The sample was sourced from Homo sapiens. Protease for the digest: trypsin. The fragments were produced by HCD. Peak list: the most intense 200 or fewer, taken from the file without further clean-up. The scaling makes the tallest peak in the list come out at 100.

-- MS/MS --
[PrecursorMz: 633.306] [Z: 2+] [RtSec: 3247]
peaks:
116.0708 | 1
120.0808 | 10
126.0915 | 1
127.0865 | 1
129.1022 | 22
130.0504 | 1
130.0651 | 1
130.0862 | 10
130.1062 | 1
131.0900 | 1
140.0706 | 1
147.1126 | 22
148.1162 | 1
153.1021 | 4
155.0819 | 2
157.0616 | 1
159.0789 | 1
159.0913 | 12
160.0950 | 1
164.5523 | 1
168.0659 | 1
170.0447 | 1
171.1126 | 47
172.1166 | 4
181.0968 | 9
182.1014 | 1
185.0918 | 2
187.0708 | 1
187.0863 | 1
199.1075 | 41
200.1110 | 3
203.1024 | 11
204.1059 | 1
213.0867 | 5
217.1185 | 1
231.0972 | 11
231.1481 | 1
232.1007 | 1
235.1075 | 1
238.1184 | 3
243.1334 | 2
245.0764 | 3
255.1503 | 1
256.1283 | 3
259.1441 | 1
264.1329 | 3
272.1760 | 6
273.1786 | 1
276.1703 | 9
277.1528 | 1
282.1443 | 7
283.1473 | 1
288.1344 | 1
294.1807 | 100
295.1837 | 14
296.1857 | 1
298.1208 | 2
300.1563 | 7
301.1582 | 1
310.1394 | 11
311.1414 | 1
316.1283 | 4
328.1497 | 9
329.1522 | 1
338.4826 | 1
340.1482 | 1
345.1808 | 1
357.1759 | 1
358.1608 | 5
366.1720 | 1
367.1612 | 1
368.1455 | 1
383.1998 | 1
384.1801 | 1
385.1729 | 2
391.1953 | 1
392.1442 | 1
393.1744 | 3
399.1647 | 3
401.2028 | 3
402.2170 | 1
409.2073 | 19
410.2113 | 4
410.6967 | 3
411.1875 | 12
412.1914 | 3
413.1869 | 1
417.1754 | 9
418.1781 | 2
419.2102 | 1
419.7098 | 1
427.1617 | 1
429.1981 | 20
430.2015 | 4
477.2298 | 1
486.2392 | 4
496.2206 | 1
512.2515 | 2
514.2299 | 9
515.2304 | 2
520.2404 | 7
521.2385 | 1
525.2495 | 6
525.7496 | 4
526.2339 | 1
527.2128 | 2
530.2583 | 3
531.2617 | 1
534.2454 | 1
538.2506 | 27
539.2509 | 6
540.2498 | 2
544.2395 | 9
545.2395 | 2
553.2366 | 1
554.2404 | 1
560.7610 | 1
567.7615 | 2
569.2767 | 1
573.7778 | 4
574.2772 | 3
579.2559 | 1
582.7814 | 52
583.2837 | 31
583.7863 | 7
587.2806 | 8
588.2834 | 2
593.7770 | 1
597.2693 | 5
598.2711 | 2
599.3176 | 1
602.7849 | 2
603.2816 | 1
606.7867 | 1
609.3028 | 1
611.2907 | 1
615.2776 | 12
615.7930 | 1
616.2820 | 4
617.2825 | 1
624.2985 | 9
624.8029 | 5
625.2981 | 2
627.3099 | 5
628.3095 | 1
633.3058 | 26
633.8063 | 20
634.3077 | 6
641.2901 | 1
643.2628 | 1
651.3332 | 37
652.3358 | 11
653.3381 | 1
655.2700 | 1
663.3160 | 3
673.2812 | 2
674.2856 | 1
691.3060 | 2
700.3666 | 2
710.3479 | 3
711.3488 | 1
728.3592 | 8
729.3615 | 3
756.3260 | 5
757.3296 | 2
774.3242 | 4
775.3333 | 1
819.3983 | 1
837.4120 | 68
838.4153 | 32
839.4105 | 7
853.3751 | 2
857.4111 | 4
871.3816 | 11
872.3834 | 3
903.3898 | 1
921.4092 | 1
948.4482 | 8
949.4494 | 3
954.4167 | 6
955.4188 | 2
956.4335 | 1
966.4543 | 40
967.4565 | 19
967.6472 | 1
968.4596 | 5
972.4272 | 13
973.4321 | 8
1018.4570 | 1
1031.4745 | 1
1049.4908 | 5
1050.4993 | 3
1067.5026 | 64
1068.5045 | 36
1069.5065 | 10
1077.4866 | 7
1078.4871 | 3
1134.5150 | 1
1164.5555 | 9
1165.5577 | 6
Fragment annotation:
m/z 120.0808: immonium F
m/z 129.1022: y1-H2O
m/z 130.0862: y1-NH3
m/z 131.0900: y1-NH3 isotope
m/z 147.1126: y1
m/z 148.1162: y1 isotope
m/z 159.0913: immonium W
m/z 160.0950: immonium W isotope
m/z 171.1126: a2
m/z 172.1166: a2 isotope
m/z 181.0968: b2-H2O
m/z 182.1014: b2-H2O isotope
m/z 199.1075: b2
m/z 200.1110: b2 isotope
m/z 203.1024: internal TE-CO
m/z 204.1059: internal TE-CO isotope
m/z 213.0867: internal TE-H2O
m/z 231.0972: internal TE
m/z 232.1007: internal TE isotope
m/z 243.1334: internal IQ(deam)
m/z 245.0764: internal Q(deam)D
m/z 276.1703: y2-H2O
m/z 277.1528: y2-NH3
m/z 282.1443: b3-H2O
m/z 283.1473: b3-H2O isotope
m/z 288.1344: internal EW-CO
m/z 294.1807: y2
m/z 295.1837: y2 isotope
m/z 296.1857: y2 2nd isotope
m/z 298.1208: internal EW-H2O
m/z 300.1563: b3
m/z 301.1582: b3 isotope
m/z 310.1394: internal PTE-H2O
m/z 311.1414: internal PTE-H2O isotope
m/z 316.1283: internal EW
m/z 328.1497: internal PTE
m/z 329.1522: internal PTE isotope
m/z 358.1608: internal IQ(deam)D
m/z 391.1953: y3-H2O
m/z 392.1442: internal Q(deam)DF
m/z 399.1647: internal TEW-H2O
m/z 401.2028: a4
m/z 409.2073: y3
m/z 410.2113: y3 isotope
m/z 410.6967: y6-NH3^2
m/z 411.1875: b4-H2O
m/z 412.1914: b4-H2O isotope
m/z 417.1754: internal TEW
m/z 418.1781: internal TEW isotope
m/z 419.2102: y6^2
m/z 419.7098: y6^2 isotope
m/z 429.1981: b4
m/z 430.2015: b4 isotope
m/z 514.2299: internal PTEW
m/z 515.2304: internal PTEW isotope
m/z 520.2404: y4-H2O
m/z 525.2495: y8-H2O^2
m/z 525.7496: y8-H2O^2 isotope
m/z 530.2583: internal TEWI
m/z 531.2617: internal TEWI isotope
m/z 538.2506: y4
m/z 539.2509: y4 isotope
m/z 540.2498: y4 2nd isotope
m/z 544.2395: internal WIQ(deam)D
m/z 545.2395: internal WIQ(deam)D isotope
m/z 573.7778: y9-H2O^2
m/z 574.2772: y9-H2O^2 isotope
m/z 582.7814: y9^2
m/z 583.2837: y9^2 isotope
m/z 583.7863: y9^2 2nd isotope
m/z 587.2806: a5
m/z 588.2834: a5 isotope
m/z 597.2693: b5-H2O
m/z 598.2711: b5-H2O isotope
m/z 615.2776: b5
m/z 616.2820: b5 isotope
m/z 617.2825: b5 2nd isotope
m/z 624.2985: precursor-H2O^2
m/z 624.8029: precursor-H2O^2 isotope
m/z 627.3099: internal PTEWI
m/z 628.3095: internal PTEWI isotope
m/z 633.3058: precursor^2
m/z 633.8063: precursor^2 isotope
m/z 634.3077: precursor^2 2nd isotope
m/z 651.3332: y5
m/z 652.3358: y5 isotope
m/z 653.3381: y5 2nd isotope
m/z 700.3666: a6
m/z 710.3479: b6-H2O
m/z 711.3488: b6-H2O isotope
m/z 728.3592: b6
m/z 729.3615: b6 isotope
m/z 819.3983: y6-H2O
m/z 837.4120: y6
m/z 838.4153: y6 isotope
m/z 857.4111: b7
m/z 948.4482: y7-H2O
m/z 949.4494: y7-H2O isotope
m/z 954.4167: b8-H2O
m/z 955.4188: b8-H2O isotope
m/z 966.4543: y7
m/z 967.4565: y7 isotope
m/z 968.4596: y7 2nd isotope
m/z 972.4272: b8
m/z 973.4321: b8 isotope
m/z 1049.4908: y8-H2O
m/z 1050.4993: y8-H2O isotope
m/z 1067.5026: y8
m/z 1068.5045: y8 isotope
m/z 1069.5065: y8 2nd isotope
m/z 1164.5555: y9
m/z 1165.5577: y9 isotope
First choice: TPTEWIQ(deam)DFK [almost certain]
Modifications: deamidation on Q7
Order not fixed by the main ion series: none